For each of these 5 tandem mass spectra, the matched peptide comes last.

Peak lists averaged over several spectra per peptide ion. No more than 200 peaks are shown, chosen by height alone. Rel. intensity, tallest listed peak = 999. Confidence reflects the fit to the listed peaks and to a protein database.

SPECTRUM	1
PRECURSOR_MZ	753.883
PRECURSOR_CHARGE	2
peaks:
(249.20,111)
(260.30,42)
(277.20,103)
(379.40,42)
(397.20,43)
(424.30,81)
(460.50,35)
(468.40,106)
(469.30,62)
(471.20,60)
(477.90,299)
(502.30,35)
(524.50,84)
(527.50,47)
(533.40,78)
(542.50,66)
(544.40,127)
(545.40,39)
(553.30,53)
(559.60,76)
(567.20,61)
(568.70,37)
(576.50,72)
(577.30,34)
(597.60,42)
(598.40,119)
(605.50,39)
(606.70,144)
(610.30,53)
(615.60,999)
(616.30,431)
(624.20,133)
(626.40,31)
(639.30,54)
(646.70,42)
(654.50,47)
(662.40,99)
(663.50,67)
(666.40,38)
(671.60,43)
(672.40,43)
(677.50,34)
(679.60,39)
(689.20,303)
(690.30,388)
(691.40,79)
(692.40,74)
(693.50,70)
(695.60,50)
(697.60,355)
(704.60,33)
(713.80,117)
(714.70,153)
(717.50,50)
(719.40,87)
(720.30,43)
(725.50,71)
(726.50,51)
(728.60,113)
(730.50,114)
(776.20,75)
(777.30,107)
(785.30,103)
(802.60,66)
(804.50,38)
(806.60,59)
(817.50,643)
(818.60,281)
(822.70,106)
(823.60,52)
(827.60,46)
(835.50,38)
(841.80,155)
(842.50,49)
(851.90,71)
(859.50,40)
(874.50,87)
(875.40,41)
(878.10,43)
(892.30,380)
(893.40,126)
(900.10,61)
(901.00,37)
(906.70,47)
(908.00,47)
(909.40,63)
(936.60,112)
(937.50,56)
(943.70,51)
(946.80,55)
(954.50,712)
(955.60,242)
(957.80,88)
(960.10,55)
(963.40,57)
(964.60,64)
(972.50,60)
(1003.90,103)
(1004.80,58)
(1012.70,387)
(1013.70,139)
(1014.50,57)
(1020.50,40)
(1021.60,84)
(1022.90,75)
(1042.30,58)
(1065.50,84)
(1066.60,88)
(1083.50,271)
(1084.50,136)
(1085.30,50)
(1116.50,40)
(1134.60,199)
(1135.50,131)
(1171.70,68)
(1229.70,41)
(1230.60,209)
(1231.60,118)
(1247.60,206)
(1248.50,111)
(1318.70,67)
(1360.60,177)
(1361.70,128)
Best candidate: LYFEHSDAGNLLK, confident, 99%
Protein's organism: Schizosaccharomyces pombe
Annotation: a2 = 249.20, y2 = 260.30, b2 = 277.20, b3 = 424.30, y9 2+ = 477.90, y5 = 544.40, y5 iso1 = 545.40, b4 = 553.30, y6-NH3 = 598.40, y11 2+ = 616.30, a5 = 662.40, b5 = 690.30, b5 iso1 = 691.40, y12 2+ = 697.60, y7 = 730.50, b6 = 777.30, y8 = 817.50, y8 iso1 = 818.60, b7 = 892.30, b7 iso1 = 893.40, y9 = 954.50, y9 iso1 = 955.60, b8 = 963.40, b9 = 1020.50, y10-H2O = 1065.50, y10 = 1083.50, y10 iso1 = 1084.50, b10-H2O = 1116.50, b10 = 1134.60, b10 iso1 = 1135.50, y11 = 1230.60, y11 iso1 = 1231.60, b11 = 1247.60, b11 iso1 = 1248.50, b12 = 1360.60, b12 iso1 = 1361.70

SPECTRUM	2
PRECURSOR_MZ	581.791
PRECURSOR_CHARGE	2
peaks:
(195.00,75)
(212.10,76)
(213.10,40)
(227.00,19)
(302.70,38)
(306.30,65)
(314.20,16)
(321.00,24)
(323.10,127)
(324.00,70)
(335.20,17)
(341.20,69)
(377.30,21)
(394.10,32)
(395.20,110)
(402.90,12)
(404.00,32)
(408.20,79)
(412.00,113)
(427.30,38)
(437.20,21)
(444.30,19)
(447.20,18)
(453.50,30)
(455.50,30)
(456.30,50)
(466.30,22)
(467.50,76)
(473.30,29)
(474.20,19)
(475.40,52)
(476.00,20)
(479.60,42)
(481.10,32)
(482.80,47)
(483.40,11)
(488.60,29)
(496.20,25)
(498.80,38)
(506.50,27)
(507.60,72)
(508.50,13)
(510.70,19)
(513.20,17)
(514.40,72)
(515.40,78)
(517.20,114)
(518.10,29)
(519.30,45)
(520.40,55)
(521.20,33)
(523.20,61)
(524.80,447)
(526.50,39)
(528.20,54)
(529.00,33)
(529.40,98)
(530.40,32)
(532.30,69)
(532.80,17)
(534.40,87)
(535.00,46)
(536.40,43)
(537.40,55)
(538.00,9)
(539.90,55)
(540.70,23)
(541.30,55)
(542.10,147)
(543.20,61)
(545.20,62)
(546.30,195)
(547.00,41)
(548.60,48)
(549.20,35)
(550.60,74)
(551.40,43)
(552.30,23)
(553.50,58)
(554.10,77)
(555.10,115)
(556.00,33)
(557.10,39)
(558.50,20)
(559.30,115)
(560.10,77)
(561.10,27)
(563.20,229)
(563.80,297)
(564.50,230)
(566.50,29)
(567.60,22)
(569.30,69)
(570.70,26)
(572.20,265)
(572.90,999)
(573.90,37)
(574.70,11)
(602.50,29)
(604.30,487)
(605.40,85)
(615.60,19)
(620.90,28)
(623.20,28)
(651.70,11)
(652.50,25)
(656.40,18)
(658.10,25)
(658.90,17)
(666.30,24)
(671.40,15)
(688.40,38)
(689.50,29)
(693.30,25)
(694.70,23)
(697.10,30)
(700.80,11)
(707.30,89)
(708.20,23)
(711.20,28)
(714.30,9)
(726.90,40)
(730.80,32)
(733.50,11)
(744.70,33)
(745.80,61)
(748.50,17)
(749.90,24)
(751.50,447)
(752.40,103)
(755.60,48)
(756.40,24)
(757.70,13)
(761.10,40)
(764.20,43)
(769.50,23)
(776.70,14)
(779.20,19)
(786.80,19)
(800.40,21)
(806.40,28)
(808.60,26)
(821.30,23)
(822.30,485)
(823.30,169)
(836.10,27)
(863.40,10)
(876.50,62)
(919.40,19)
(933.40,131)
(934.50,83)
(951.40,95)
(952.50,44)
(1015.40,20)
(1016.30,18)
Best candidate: NPEAFPVSSSK, confident, 99%
Protein's organism: Schizosaccharomyces pombe
Annotation: b2-NH3 = 195.00, b2 = 212.10, b3-H2O = 323.10, b3 = 341.20, b4-H2O = 394.10, b4-NH3 = 395.20, y4 = 408.20, b4 = 412.00, y10 2+ = 524.80, b5-NH3 = 542.10, b5-NH3 iso1 = 543.20, b5 = 559.30, parent-H2O 2+ = 572.90, y6 = 604.30, y6 iso1 = 605.40, y7 = 751.50, y7 iso1 = 752.40, y8 = 822.30, y8 iso1 = 823.30, y9-H2O = 933.40, y9-H2O iso1 = 934.50, y9 = 951.40, y9 iso1 = 952.50

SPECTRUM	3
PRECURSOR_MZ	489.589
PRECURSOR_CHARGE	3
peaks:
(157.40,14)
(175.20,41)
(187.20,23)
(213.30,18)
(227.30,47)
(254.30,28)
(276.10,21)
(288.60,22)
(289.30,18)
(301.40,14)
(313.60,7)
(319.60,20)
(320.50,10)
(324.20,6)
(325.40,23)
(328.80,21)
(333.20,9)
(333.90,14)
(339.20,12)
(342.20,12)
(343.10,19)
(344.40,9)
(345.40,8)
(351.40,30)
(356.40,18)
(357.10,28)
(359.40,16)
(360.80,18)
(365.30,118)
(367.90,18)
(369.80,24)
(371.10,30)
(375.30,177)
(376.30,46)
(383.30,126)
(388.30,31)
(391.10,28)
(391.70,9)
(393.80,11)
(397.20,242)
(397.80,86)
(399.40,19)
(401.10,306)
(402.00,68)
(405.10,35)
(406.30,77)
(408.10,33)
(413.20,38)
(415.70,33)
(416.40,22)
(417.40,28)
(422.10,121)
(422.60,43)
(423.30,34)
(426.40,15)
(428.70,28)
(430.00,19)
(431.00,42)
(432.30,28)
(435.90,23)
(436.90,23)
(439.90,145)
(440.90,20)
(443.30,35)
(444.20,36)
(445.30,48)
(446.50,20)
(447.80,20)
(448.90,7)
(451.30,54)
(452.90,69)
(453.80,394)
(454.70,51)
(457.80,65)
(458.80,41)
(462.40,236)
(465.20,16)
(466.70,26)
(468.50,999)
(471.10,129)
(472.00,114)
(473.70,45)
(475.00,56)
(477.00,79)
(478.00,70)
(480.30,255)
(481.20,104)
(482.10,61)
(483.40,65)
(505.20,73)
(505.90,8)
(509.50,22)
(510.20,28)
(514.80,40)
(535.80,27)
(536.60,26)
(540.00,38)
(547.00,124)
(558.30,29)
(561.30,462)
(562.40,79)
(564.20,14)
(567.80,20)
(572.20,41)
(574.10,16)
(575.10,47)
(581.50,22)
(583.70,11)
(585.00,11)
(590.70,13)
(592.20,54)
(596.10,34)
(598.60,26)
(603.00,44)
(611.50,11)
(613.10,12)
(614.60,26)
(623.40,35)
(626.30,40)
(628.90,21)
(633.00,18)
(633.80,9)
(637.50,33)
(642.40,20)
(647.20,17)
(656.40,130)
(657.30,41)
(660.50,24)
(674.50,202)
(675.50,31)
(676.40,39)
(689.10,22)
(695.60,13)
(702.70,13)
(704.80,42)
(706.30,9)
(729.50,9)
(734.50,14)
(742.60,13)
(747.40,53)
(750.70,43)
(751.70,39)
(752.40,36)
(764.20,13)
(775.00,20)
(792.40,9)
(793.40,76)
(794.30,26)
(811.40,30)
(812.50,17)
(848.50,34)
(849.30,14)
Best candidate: RPAPSM[+15.9949]HLADSIR, confident, 99%
Protein's organism: Schizosaccharomyces pombe
Annotation: y1 = 175.20, y3 = 375.30, y3 iso1 = 376.30, b7 2+ = 397.20, b8 2+ = 453.80, b10 2+ = 547.00, y5 = 561.30, y5 iso1 = 562.40, b6 = 656.40, b6 iso1 = 657.30, y6 = 674.50, y6 iso1 = 675.50, b7 = 793.40, b7 iso1 = 794.30, y7 = 811.40, y7 iso1 = 812.50

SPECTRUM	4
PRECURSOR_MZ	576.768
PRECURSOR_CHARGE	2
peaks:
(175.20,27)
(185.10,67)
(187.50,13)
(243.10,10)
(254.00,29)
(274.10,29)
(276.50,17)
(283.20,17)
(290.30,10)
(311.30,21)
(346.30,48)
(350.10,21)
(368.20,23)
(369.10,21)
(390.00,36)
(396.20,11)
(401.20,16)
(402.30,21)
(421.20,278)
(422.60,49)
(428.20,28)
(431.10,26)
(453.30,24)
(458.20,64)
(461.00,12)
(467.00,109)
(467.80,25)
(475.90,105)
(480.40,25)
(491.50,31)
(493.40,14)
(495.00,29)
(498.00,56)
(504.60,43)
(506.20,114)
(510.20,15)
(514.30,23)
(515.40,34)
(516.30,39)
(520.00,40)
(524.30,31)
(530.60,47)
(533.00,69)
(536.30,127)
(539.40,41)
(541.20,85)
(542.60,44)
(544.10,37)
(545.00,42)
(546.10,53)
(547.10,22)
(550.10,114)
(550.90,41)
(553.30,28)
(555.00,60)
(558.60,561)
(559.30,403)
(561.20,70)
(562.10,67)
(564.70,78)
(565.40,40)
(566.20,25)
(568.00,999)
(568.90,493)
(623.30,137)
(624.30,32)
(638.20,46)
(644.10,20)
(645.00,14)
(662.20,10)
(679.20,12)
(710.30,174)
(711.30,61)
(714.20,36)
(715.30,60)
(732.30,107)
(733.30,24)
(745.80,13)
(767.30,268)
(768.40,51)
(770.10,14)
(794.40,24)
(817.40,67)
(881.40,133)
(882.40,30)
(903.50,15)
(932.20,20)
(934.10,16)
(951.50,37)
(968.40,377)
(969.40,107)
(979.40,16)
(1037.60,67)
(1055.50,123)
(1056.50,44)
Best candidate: PSSNGSSDFVR, confident, 99%
Protein's organism: Schizosaccharomyces pombe
Annotation: y1 = 175.20, b2 = 185.10, y2 = 274.10, b4-H2O = 368.20, y3 = 421.20, y9-H2O 2+ = 475.90, y4 = 536.30, parent-H2O 2+ = 568.00, y5 = 623.30, y5 iso1 = 624.30, y6 = 710.30, y6 iso1 = 711.30, b8-H2O = 714.20, b8-NH3 = 715.30, b8 = 732.30, b8 iso1 = 733.30, y7 = 767.30, y7 iso1 = 768.40, y8 = 881.40, y8 iso1 = 882.40, y9-NH3 = 951.50, y9 = 968.40, y9 iso1 = 969.40, y10 = 1055.50, y10 iso1 = 1056.50

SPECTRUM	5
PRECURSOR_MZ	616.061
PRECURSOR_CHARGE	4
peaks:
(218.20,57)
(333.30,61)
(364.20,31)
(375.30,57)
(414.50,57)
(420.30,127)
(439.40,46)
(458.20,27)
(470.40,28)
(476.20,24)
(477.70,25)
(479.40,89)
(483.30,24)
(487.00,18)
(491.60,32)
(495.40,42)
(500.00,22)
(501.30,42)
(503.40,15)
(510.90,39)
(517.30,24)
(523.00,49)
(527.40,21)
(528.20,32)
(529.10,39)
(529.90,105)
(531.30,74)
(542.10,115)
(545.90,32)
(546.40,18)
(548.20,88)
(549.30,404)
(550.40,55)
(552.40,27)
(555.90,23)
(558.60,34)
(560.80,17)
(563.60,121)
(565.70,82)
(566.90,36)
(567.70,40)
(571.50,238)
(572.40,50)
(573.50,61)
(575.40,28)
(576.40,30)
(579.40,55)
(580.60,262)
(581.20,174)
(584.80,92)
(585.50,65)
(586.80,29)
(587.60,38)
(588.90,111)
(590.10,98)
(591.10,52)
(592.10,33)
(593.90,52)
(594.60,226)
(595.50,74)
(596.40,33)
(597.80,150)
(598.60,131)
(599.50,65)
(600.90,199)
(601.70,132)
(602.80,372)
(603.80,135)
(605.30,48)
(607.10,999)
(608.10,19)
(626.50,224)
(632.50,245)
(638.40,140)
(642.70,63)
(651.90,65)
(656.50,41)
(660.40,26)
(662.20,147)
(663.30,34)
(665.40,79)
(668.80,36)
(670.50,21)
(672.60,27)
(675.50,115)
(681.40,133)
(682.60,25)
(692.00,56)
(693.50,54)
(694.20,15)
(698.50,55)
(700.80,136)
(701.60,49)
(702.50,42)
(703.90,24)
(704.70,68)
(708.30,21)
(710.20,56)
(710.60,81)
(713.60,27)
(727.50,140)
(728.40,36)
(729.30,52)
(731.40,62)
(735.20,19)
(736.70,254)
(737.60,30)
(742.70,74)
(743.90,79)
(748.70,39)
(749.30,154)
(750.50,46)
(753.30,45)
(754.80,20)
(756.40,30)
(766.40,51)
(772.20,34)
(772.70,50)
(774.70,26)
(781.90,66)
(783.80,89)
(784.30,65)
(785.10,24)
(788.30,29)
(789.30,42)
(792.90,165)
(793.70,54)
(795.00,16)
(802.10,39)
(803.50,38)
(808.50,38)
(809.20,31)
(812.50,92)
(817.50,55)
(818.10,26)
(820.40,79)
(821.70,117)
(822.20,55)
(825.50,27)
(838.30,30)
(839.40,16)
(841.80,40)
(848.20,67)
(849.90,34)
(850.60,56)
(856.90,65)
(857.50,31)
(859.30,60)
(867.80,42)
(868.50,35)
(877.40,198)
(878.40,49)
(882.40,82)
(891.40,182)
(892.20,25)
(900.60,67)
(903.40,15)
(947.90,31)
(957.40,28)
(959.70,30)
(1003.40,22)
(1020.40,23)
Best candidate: RPLEC[+57.0215]ATETTAVAAIGASIESDAK, confident, 99%
Protein's organism: Schizosaccharomyces pombe
Annotation: y2 = 218.20, y4 = 420.30, b8 2+ or b4-NH3 = 479.40, b9 2+ = 529.90, y5 = 549.30, y5 iso1 = 550.40, b10 2+ = 580.60, b5-H2O = 638.40, y6 = 662.20, y6 iso1 = 663.30, b13 2+ = 700.80, b6 or b14-H2O 2+ = 727.50, b14 2+ = 736.70, y7 = 749.30, b15 2+ = 792.90, b16-H2O 2+ = 812.50, y8 = 820.40, b16 2+ = 821.70, y9 = 877.40, y9 iso1 = 878.40

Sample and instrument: The sample is from Schizosaccharomyces pombe. MS/MS fragmentation: CID. Fragment m/z values are accurate only to about 0.5.